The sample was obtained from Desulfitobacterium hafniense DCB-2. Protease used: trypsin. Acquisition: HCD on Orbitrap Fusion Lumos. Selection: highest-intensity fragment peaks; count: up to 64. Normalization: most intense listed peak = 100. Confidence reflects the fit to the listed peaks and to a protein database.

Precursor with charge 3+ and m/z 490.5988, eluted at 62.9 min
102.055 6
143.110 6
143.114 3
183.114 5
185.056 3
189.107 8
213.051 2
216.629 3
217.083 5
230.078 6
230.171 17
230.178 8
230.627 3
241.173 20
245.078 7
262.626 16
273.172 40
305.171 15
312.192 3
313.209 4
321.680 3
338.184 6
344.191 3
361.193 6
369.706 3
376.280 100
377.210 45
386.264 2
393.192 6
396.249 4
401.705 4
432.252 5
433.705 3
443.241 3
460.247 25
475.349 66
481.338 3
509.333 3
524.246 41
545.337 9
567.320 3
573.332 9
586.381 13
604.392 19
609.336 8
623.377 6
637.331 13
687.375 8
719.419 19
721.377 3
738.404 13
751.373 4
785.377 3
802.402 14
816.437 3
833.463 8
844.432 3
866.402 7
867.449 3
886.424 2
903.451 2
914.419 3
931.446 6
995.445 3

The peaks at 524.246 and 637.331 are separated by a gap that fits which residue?
That is a gap of 113.085, so it matches leucine or isoleucine (L/I) (residue mass 113.084).

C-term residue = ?
K, lysine.

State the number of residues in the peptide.
A total of 8 residues.

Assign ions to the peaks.
y1+ (376.280), y2+ (475.349), y3+ (604.392), y4+ (719.419), y5+ (833.463), b1+ (377.210), b2+ (524.246), b3+ (637.331), b4+ (751.373), b5+ (866.402), b6+ (995.445), y3-H2O+ (586.381), y5-NH3+ (816.437), b2-CH4SO+ (460.247), b3-CH4SO+ (573.332), b4-CH4SO+ (687.375), b5-CH4SO+ (802.402), b6-CH4SO+ (931.446), a3+ (609.336), int. DE-CO (217.083), int. ND (230.078), int. DE (245.078), imm(E) (102.055), whole tag (230.171)

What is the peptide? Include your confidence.
[TMT6plex]-M[Oxidation]M[Oxidation]INDEVK[TMT6plex]
Match confidence: firm
Other candidates: none

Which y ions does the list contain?
y1, y2, y3, y4 and y5.

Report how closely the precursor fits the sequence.
Error in ppm: +5.1 (calculated m/z 490.5963).